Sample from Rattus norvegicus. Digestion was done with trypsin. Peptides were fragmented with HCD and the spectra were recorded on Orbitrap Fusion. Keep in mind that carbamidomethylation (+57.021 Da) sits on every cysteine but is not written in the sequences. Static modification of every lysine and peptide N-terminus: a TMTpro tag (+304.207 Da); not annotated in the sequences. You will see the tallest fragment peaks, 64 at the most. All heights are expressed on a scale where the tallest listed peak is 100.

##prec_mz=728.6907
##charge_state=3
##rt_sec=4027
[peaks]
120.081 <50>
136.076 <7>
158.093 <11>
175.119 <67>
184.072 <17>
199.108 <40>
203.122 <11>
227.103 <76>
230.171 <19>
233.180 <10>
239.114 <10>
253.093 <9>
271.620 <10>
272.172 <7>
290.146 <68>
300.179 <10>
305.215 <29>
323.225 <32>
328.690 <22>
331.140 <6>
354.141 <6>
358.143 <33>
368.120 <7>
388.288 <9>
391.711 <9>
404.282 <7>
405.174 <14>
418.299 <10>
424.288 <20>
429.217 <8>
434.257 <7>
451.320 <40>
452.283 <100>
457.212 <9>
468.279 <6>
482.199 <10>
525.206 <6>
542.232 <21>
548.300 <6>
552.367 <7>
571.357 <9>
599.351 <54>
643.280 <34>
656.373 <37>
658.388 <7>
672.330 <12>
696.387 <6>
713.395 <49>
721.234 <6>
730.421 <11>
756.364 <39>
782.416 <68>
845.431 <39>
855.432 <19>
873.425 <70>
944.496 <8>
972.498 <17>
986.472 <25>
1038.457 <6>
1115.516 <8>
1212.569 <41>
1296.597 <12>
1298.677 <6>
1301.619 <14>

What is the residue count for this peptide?
Residues: 16.

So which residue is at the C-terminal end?
Arginine (R).

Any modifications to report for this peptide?
No reportable modification.

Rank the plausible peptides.
FFGGCVPEMVLTHDDR (secure)

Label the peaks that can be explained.
imm F 120.081
y1-NH3+ 158.093
y1+ 175.119
PE-CO internal 199.108
PE internal 227.103
TH internal 239.114
HD internal 253.093
y4++ 271.620
y2+ 290.146
intact tag 305.215
THD internal 354.141
PEM internal 358.143
HDD internal 368.120
y3+ 405.174
a1+ 424.288
b1+ 452.283
VPEM internal 457.212
y4-NH3+ 525.206
y4+ 542.232
a2+ 571.357
b2+ 599.351
y5+ 643.280
b3+ 656.373
b4+ 713.395
y6+ 756.364
a5+ 845.431
y7+ 855.432
b5+ 873.425
a6+ 944.496
b6+ 972.498
y8+ 986.472
y9+ 1115.516
y10+ 1212.569

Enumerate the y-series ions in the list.
y1, y2, y3, y4, y5, y6, y7, y8, y9 and y10.

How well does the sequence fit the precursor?
Referenced to the computed m/z of 728.6894, the error is +1.8 ppm.